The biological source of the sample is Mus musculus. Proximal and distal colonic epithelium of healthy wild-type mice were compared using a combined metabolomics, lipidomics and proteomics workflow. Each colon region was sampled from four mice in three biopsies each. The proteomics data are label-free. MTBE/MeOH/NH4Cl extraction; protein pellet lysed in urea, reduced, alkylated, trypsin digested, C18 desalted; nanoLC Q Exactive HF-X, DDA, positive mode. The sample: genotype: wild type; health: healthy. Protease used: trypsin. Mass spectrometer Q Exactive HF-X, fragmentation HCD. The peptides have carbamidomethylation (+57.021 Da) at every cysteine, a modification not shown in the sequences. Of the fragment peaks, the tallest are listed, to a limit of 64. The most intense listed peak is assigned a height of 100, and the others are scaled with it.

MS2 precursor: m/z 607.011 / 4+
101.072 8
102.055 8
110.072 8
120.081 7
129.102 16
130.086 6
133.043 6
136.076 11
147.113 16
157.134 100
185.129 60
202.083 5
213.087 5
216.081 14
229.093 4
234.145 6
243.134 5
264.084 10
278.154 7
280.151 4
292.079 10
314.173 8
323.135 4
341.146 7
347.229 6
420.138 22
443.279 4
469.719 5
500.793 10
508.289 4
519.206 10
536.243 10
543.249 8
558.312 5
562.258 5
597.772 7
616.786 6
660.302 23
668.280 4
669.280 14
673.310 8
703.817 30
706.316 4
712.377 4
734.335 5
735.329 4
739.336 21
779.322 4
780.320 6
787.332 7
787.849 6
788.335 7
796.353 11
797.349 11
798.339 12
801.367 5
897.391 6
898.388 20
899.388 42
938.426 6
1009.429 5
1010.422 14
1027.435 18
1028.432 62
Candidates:
1) CMQVGGNSNASSFFHQHGCATK	high
PTMs: only the fixed ones; Formula: C99H149N33O33S3; Calculated monoisotopic mass: 2424.0158 Da; Cleavages seen: 13 of 21; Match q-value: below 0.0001; Order not shown by the fragments: C1-M2, G5-S8, H17-T21
Fragment assignments: 703.817 is y12²⁺, 660.302 is y11²⁺, 420.138 is b3, 739.336 is y13²⁺, 147.113 is y1, 129.102 is y1-H2O, 796.353 is y14²⁺, 519.206 is b4, 264.084 is a2, 292.079 is b2, 101.072 is immonium Q, 543.249 is y9²⁺, 673.310 is y6, 110.072 is immonium H, 120.081 is immonium F, 130.086 is y1-NH3, 616.786 is y10²⁺, 133.043 is a1, 938.426 is y8, 787.849 is y14-NH3²⁺, 801.367 is y7, 469.719 is y8²⁺, 229.093 is int(GGN)